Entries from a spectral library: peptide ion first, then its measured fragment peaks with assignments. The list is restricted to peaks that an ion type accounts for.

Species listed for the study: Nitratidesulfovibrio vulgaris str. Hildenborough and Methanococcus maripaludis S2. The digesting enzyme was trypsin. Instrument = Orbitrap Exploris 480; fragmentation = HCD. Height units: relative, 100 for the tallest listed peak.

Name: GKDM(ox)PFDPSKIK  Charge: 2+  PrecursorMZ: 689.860
BEGIN PEAKS
129.103	85.1 "y1-H2O"
147.113	28.9 "y1"
186.124	18.9 "b2"
260.199	28.4 "y2"
283.142	12.1 "b3-H2O"
301.150	18.1 "b3"
384.189	21.4 "b4-CH4SO"
409.224	21.2 "y7-NH3 2+"
448.186	23.2 "b4"
572.381	100.0 "y5"
681.354	36.2 "p-NH3 2+"
743.339	25.5 "b7-CH4SO"
807.332	51.9 "b7"
931.519	56.2 "y8"
1129.595	12.4 "y10-CH4SO"
END PEAKS
Estimated confidence: near certain

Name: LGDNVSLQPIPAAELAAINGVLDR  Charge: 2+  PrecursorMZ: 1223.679
BEGIN PEAKS
175.120	13.8 "y1"
386.169	9.5 "internal GDNV"
400.184	11.5 "b4"
471.259	14.5 "a5"
482.226	13.9 "b5-NH3"
499.250	20.2 "b5"
568.276	9.7 "b6-H2O"
569.260	8.7 "b6-NH3"
586.281	15.9 "b6"
673.365	19.8 "y6"
681.362	12.8 "b7-H2O"
699.371	18.9 "b7"
786.457	10.0 "y7"
809.424	14.0 "b8-H2O"
810.407	27.5 "b8-NH3"
827.428	37.2 "b8"
857.485	12.2 "y8"
928.515	8.6 "y9"
1037.566	17.9 "b10"
1170.634	8.8 "y11"
1409.786	91.3 "y14"
1619.922	100.0 "y16"
1730.959	8.6 "y17-NH3"
1748.002	14.5 "y17"
END PEAKS
Estimated confidence: near certain

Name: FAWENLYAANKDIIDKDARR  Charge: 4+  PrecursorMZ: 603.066
BEGIN PEAKS
120.081	100.0 "Imm-F"
136.076	15.2 "Imm-Y"
159.092	44.4 "Imm-W"
175.119	21.6 "y1"
191.118	35.4 "a2"
201.633	13.4 "y3 2+"
219.113	18.8 "b2"
323.194	14.8 "y5 2+"
430.174	8.3 "internal WEN"
493.793	7.2 "y8 2+"
550.295	10.8 "y14 3+"
551.305	7.8 "y9 2+"
626.007	10.4 "y16 3+"
645.379	7.3 "y5"
669.021	9.9 "y17 3+"
672.374	8.8 "y11 2+"
707.896	22.1 "y12 2+"
731.048	12.8 "y18 3+"
743.418	61.6 "y13 2+"
816.435	9.0 "y14-NH3 2+"
824.942	55.2 "y14 2+"
881.489	11.6 "y15 2+"
938.505	32.7 "y16 2+"
994.021	6.8 "y17-H2O 2+"
1003.032	17.9 "y17 2+"
END PEAKS
Estimated confidence: near certain

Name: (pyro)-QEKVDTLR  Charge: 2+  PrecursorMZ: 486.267
BEGIN PEAKS
102.056	8.1 "Imm-E"
112.088	5.4 "Imm-R-NH3"
158.093	6.0 "y1-NH3"
175.120	36.9 "y1"
271.179	5.3 "y2-NH3"
288.204	8.9 "y2"
357.711	6.4 "y6-NH3 2+"
366.226	19.5 "y6 2+"
369.176	6.2 "b3"
389.252	33.3 "y3"
440.252	13.2 "a4"
450.237	10.3 "b4-H2O"
468.245	30.9 "b4"
477.261	13.9 "p-H2O 2+"
504.280	100.0 "y4"
583.275	9.4 "b5"
603.348	76.1 "y5"
END PEAKS
Estimated confidence: near certain

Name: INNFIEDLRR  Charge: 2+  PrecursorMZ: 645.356
BEGIN PEAKS
112.087	12.7 "Imm-R-NH3"
120.081	13.3 "Imm-F"
175.119	81.8 "y1"
211.108	10.8 "b2-NH3"
228.135	52.6 "b2"
229.094	17.0 "internal NN"
325.151	7.3 "b3-NH3"
342.177	47.9 "b3"
376.162	13.3 "internal NNF"
401.230	8.4 "y6 2+"
427.281	11.3 "y3-NH3"
444.303	69.9 "y3"
461.253	20.9 "a4"
472.223	10.9 "b4-NH3"
474.767	22.3 "y7 2+"
489.245	35.7 "b4"
523.277	11.4 "y8-NH3 2+"
531.792	59.3 "y8 2+"
542.308	16.5 "y4-NH3"
559.340	22.0 "y4"
580.298	23.4 "y9-NH3 2+"
585.303	7.5 "b5-NH3"
588.811	100.0 "y9 2+"
602.338	7.4 "b5"
636.350	19.5 "p-H2O 2+"
636.842	96.3 "p-NH3 2+"
670.359	12.9 "y5-H2O"
671.349	47.3 "y5-NH3"
688.376	26.0 "y5"
783.451	10.6 "y6-H2O"
784.436	44.5 "y6-NH3"
801.468	23.2 "y6"
846.412	15.6 "b7"
931.504	23.9 "y7-NH3"
948.530	17.7 "y7"
1044.563	9.7 "y8-H2O"
1045.546	27.8 "y8-NH3"
1062.575	17.4 "y8"
1115.591	36.5 "b9"
1159.581	22.7 "y9-NH3"
END PEAKS
Estimated confidence: near certain

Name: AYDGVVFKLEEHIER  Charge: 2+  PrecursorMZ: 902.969
BEGIN PEAKS
110.071	4.8 "Imm-H"
120.081	7.0 "Imm-F"
136.076	15.5 "Imm-Y"
175.119	23.8 "y1"
207.113	21.6 "a2"
235.108	12.2 "b2"
256.166	9.8 "internal GVV"
272.125	12.5 "internal DGV"
276.172	7.0 "internal FK"
304.163	8.5 "y2"
336.119	6.4 "internal YDG"
350.135	10.6 "b3"
371.192	6.7 "internal DGVV"
407.155	32.3 "b4"
417.246	7.8 "y3"
435.190	5.3 "internal YDGV"
478.230	39.9 "a5"
506.225	38.9 "b5"
527.289	6.8 "y8 2+"
554.305	26.3 "y4"
577.300	10.0 "a6"
600.822	15.4 "y9 2+"
605.293	15.1 "b6"
650.358	23.1 "y10 2+"
683.350	19.5 "y5"
699.892	5.4 "y11 2+"
728.403	39.3 "y12 2+"
752.362	7.3 "b7"
785.918	18.6 "y13 2+"
812.390	39.5 "y6"
867.448	8.1 "y14 2+"
880.464	4.9 "b8"
893.965	15.9 "p-H2O 2+"
894.463	21.0 "p-H2O 2+ 13C"
925.476	73.3 "y7"
993.546	11.2 "b9"
1053.572	55.2 "y8"
1122.583	6.0 "b10"
1200.641	100.0 "y9"
1251.639	5.7 "b11"
1299.709	64.9 "y10"
1455.803	5.0 "y12"
1456.803	5.2 "y12 13C"
1570.813	7.6 "y13"
END PEAKS
Estimated confidence: near certain